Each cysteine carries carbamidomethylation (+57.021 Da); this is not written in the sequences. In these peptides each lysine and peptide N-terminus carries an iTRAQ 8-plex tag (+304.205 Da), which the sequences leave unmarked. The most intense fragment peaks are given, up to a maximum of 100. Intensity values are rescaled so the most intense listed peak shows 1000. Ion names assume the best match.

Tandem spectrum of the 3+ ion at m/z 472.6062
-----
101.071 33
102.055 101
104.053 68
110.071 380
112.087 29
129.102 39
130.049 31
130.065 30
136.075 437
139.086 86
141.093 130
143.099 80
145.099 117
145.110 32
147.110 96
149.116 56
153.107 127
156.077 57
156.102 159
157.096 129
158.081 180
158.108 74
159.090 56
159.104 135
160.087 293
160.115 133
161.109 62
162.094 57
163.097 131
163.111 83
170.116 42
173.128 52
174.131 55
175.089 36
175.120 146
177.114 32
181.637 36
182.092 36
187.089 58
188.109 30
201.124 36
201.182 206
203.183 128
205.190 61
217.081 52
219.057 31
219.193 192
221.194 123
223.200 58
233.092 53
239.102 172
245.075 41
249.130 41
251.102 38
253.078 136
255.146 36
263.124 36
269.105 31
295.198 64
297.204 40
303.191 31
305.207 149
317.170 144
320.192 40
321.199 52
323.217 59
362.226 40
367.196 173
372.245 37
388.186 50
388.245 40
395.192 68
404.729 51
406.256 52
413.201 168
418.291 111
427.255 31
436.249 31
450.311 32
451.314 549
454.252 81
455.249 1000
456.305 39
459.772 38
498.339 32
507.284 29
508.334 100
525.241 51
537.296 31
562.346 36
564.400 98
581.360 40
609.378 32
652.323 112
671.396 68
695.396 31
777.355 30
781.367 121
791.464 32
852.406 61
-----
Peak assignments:
451.31 → y1
564.40 → y2
406.26 → b1
537.30 → b2
652.32 → b3
781.37 → b4
852.41 → b5
102.06 → imm(E)
104.05 → imm(M)
Match: TMDEALK
Reliability: 90%
Alternative assignments: none
Modifications: only the fixed ones
Molecular formula: C47[13C]14H106N14[15N]2O19S
Intensity explained: 13%
From protein: Nitrogen fixation protein nifu (C7M84_003380, A0A423TN84)
Location: 105-111

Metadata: The sample was taken from Penaeus vannamei. Hepatopancreas protein extraction, iTRAQ labelling of pooled subgroups (3 per group), LC-MS/MS on a Q Exactive HF. Sample conditions: material: hepatopancreas; treatment: white spot syndrome virus infection; time: 12 h post infection. Protease used: trypsin. Acquisition instrument: Q Exactive HF.